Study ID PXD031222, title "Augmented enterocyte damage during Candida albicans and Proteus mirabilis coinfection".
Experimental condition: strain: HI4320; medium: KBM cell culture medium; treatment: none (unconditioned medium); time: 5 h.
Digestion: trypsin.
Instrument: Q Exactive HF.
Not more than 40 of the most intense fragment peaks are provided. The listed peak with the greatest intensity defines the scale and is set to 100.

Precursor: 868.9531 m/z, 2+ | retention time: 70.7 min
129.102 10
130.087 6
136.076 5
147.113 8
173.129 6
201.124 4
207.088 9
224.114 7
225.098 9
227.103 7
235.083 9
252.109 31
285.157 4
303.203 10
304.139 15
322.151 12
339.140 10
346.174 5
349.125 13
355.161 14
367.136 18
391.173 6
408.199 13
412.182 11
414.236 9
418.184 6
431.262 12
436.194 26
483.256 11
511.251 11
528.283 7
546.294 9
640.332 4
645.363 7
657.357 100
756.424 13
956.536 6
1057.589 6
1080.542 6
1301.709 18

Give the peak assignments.
657.357: y6 | 252.109: int(HN) | 436.194: b4 | 1301.709: y12 | 304.139: b3-H2O | 355.161: int(PEQ) | 408.199: a4 | 756.424: y7 | 431.262: y4 | 322.151: b3 | 412.182: int(PEQG) | 511.251: int(PEQGV) | 339.140: int(SHN) | 303.203: y3 | 129.102: y1-H2O | 225.098: int(SH) | 414.236: y4-NH3 | 546.294: int(PFTSL) | 207.088: int(SH-H2O) | 147.113: y1 | 645.363: int(PFTSLV) | 227.103: int(PE) | 224.114: int(HN-CO) | 173.129: int(SL-CO) | 956.536: y9 | 1080.542: b10 | 1057.589: y10 | 130.087: y1-NH3 | 418.184: b4-H2O | 346.174: int(PFT) | 285.157: int(QGV) | 201.124: int(SL) | 640.332: y6-NH3

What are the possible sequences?
  PSHNPFTSLVPEQGVK [99%]

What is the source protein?
Ribosomal protein uS12 methylthiotransferase RimO (rimO, B4F137, Proteus mirabilis), residues 120 to 135.

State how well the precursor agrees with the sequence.
m/z (calc) = 868.9519; error = +1.3 ppm.